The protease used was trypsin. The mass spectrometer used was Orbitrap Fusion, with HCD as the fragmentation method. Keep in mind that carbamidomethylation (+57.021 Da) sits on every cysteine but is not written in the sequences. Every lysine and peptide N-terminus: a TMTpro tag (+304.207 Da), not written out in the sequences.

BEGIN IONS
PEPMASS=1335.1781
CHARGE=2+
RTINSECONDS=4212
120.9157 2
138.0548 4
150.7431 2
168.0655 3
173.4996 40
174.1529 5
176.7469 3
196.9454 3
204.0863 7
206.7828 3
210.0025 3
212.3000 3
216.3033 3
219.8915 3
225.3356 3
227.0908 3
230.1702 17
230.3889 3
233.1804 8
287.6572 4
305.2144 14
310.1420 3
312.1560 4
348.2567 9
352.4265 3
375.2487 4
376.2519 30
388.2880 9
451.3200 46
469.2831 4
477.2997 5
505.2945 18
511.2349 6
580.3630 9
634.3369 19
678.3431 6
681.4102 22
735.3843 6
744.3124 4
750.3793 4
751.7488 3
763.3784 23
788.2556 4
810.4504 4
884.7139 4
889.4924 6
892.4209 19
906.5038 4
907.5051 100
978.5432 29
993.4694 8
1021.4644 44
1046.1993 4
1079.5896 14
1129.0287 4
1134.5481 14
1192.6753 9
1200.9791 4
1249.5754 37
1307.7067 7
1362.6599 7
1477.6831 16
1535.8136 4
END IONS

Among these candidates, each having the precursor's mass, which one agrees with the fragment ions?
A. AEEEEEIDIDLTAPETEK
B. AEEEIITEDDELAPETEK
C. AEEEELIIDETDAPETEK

Answer: A
Totals of matched b and y ions: 20 for A, 10 for B and 11 for C.

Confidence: 0.99
Explained peaks: 305.21 is whole tag, 348.26 is a1+, 376.25 is b1+, 451.32 is y1+, 477.30 is a2+, 505.29 is b2+, 580.36 is y2+, 634.34 is b3+, 681.41 is y3+, 735.38 is a4+, 763.38 is b4+, 810.45 is y4+, 889.49 is y5-H2O+, 892.42 is b5+, 907.51 is y5+, 978.54 is y6+, 993.47 is a6+, 1021.46 is b6+, 1079.59 is y7+, 1134.55 is b7+, 1192.68 is y8+, 1249.58 is b8+, 1307.71 is y9+, 1362.66 is b9+, 1477.68 is b10+, 1535.81 is y11+